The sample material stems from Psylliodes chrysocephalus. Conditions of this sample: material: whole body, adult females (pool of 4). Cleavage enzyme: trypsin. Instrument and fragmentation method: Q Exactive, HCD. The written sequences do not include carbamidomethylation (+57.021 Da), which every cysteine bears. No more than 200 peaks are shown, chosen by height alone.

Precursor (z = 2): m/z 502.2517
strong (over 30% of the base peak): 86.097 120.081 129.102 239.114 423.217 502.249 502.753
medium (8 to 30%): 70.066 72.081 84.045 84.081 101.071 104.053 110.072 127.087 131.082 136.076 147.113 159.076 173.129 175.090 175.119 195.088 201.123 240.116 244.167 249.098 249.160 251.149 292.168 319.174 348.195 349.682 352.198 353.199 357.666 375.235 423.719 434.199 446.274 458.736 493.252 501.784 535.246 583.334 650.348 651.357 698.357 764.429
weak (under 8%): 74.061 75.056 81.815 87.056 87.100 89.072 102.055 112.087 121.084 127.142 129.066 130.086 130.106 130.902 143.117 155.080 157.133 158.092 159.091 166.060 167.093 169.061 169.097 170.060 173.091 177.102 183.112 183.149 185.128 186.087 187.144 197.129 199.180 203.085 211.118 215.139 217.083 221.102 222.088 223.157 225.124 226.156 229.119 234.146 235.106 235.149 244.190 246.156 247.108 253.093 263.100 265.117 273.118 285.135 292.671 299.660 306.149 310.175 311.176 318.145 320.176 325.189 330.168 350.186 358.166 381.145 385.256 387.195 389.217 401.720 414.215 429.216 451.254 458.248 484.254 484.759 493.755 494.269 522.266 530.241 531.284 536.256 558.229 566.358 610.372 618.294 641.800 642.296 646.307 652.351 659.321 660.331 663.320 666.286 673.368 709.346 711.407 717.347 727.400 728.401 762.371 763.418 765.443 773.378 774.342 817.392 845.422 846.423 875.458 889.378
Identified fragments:
y1	175.119
y3	375.235
y4	446.274
y5	583.334
y5++	292.168
y6	698.357
y6++	349.682
y7	845.422
y7++	423.217
y8++	458.736
b2	159.076
b3	306.149
b5	558.229
y1-NH3	158.092
y7-H2O++	414.215
a2	131.082
precursor-H2O++	493.252
precursor++	502.249
imm L/I	86.097
imm H	110.072
imm R-NH3	112.087
imm F	120.081
imm L/I isotope	87.100
imm F isotope	121.084
y5++ isotope	292.671
y6++ isotope	350.186
y7++ isotope	423.719
precursor-H2O++ isotope	493.755
precursor++ isotope	502.753
y7 isotope	846.423
Proposed peptide: SAFDHASIR
Certainty: very high
Modified residues: none | Formula: C43H66N14O14 | Precursor mass error: +0.6 ppm | Share of listed intensity explained: 38% | Bonds covered: 7 of 8 | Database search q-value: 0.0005 | Protein: Cytochrome c1, heme protein, mitochondrial (PSYICH_LOCUS10182, A0A9P0D3K0) | Location: 84-92 | Measured neutral mass: 1002.489 Da